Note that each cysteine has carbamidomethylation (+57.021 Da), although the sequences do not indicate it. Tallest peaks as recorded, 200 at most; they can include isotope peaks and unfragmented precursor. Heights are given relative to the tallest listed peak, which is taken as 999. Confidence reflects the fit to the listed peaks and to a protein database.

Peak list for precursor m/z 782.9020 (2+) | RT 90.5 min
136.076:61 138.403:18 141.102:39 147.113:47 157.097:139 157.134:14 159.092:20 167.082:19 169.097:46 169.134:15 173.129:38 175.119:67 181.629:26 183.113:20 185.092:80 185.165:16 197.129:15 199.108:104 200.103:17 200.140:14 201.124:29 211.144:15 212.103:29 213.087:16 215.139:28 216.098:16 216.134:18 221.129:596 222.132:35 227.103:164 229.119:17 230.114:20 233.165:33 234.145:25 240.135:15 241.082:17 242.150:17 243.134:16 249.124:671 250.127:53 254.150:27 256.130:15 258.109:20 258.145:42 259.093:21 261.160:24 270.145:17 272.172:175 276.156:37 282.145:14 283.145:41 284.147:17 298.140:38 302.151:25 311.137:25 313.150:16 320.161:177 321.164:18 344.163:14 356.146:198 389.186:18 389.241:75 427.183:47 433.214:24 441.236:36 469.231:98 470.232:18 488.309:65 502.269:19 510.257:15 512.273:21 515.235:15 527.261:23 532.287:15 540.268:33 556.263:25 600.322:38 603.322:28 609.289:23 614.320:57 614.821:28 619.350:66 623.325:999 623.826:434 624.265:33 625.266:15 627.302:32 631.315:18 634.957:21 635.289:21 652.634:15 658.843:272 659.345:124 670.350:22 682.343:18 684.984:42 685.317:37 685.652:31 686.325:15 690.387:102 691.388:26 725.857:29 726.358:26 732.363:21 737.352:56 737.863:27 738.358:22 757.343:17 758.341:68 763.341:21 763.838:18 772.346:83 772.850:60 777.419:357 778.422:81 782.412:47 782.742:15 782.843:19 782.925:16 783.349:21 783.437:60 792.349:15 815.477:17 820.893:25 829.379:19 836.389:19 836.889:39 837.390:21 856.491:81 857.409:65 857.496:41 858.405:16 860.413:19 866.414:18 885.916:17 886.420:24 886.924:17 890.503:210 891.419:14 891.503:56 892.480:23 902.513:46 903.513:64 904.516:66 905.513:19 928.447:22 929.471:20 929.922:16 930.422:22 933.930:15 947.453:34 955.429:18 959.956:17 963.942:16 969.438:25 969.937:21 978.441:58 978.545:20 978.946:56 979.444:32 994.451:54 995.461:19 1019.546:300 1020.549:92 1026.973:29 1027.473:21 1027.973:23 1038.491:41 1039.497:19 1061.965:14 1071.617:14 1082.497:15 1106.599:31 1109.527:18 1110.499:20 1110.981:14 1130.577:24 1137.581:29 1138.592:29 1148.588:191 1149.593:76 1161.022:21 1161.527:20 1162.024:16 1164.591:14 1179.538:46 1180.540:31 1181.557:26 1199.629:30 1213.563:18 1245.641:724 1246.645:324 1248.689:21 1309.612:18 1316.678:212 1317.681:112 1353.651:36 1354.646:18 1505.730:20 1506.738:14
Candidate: TFAPEEISAMVLT[Formyl]K (fairly confident)
Modifications: formylation on T13; Formula: C70H113N15O23S; Monoisotopic mass: 1563.7854 Da; Intensity explained: 66%; Observed mass: 1563.789 Da; Order taken from the database: T1-F2
Peaks accounted for:
y1+	147.113
y2+	276.156
y3+	389.241
y4+	488.309
y5+	619.350
y6+	690.387
y7+	777.419
y8+	890.503
y9+	1019.546
y10+	1148.588
y11+	1245.641
y11++	623.325
y12+	1316.678
y12++	658.843
b2+	249.124
b3+	320.161
y2-H2O+	258.145
y10-H2O+	1130.577
y11-H2O++	614.320
b3-H2O+	302.151
b8-H2O+	857.409
b9-H2O+	928.447
a2+	221.129
internal AP-CO	141.102
internal AP	169.097
internal IS-CO	173.129
internal IS-H2O	183.113
internal PE-CO	199.108
internal IS	201.124
internal EI-CO	215.139
internal PE	227.103
internal EE-H2O	241.082
internal EI	243.134
internal EE	259.093
internal APE	298.140
internal PEE	356.146
internal SAMV	389.186
internal APEE	427.183
internal PEEI	469.231
internal PEEIS	556.263
internal PEEISA	627.302
a2+ 13C	222.132
b2+ 13C	250.127
b3+ 13C	321.164
internal PEEI 13C	470.232
y11-H2O++ 13C	614.821
y11++ 13C	623.826
y12++ 13C	659.345
y6+ 13C	691.388
y7+ 13C	778.422
b8-H2O+ 13C	858.405
y8+ 13C	891.503
y9+ 13C	1020.549
y10+ 13C	1149.593
y11+ 13C	1246.645
y12+ 13C	1317.681

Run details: Taxonomy: Cricetulus griseus. Experimental condition: strain: CHO-K1GS (non-antibody producing); material: cell pellet; medium: CD FortiCHO with 4 mM L-glutamine; treatment: cycloheximide before harvest; dose: 100 µg/ml for 5 min; time: 96 h (exponential phase). Protease used: trypsin. Fragmentation: HCD; instrument: Orbitrap Eclipse.